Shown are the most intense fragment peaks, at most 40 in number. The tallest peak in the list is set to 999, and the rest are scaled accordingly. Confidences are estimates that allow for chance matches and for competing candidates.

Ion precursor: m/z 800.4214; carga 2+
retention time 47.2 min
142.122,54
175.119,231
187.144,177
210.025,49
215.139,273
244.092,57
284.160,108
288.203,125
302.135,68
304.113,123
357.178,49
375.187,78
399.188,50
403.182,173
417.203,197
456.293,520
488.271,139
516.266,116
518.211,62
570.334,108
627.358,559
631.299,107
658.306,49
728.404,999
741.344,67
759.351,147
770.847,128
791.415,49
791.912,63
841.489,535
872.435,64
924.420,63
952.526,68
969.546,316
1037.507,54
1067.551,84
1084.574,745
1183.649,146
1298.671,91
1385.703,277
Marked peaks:
175.119 y1
288.203 y2
456.293 y4
570.334 y5
627.358 y6
728.404 y7
841.489 y8
969.546 y9
1084.574 y10
1183.649 y11
1298.671 y12
1385.703 y13
215.139 b2
516.266 b5
631.299 b6
759.351 b7
872.435 b8
952.526 y9-NH3
1067.551 y10-NH3
284.160 b3-H2O
399.188 b4-H2O
741.344 b7-H2O
187.144 a2
488.271 a5
791.415 p-H2O++
791.912 p-NH3++
244.092 internal DQ
302.135 internal SDV
304.113 internal TSD
357.178 internal DQL
403.182 internal TSDV
Hits:
1) ITSDVDQLTGNPALR (high)
Molecular formula: C67H114N20O25
Calculated monoisotopic mass: 1598.8264 Da
Mass error: +1.2 ppm
Matched intensity: 90%
Bond coverage: 12 of 14
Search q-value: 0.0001
Neutral mass: 1598.828 Da
Residues the ladder does not order: I1-T2, P12-A13

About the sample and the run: Origin (species): Synechocystis sp. PCC 6803 substr. GT-S. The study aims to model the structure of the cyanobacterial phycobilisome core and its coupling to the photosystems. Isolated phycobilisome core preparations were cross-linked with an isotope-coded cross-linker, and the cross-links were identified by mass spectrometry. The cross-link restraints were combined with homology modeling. Conditions of this sample: treatment: BS3 chemical cross-linking. enzyme=trypsin. Instrument | Q Exactive HF.